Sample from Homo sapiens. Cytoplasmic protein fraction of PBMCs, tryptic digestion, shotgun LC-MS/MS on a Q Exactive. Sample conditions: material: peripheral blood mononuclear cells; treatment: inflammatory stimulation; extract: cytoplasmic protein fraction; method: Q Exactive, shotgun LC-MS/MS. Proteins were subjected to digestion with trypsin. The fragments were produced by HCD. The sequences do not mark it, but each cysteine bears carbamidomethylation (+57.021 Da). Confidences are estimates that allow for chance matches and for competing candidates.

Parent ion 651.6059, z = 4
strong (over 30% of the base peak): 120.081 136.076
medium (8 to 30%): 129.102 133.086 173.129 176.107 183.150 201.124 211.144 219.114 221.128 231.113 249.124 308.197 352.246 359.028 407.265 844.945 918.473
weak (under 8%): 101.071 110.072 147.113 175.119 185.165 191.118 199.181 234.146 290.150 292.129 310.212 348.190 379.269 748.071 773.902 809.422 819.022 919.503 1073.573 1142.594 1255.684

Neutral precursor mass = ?
2602.394 Da; that is (m/z − 1.00728) times 4.

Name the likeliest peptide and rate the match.
FTLPPLVFAAYQLAFRYKENSK (confidence 99%)

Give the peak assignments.
120.081 -> imm(F) | 136.076 -> imm(Y) | 129.102 -> y1-H2O | 183.150 -> LP-CO internal | 211.144 -> LP internal | 231.113 -> b2-H2O | 308.197 -> LPP internal | 221.128 -> a2 | 844.945 -> y14²⁺ | 407.265 -> PPLV internal | 249.124 -> b2 | 918.473 -> y15²⁺ | 219.114 -> FA internal | 1142.594 -> y9 | 748.071 -> y19³⁺ | 348.190 -> y3 | 773.902 -> y12²⁺ | 809.422 -> y13²⁺ | 310.212 -> PLV internal | 191.118 -> FA-CO internal | 101.071 -> imm(Q) | 1255.684 -> y10 | 147.113 -> y1 | 234.146 -> y2 | 292.129 -> YQ internal | 290.150 -> FAA internal

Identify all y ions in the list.
y1, y2, y3, y9, y10, y12, y13, y14, y15 and y19.

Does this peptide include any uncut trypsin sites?
2 found, after R16 and K18.

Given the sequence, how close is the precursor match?
Referenced to the computed m/z of 651.6060, the error is -0.1 ppm.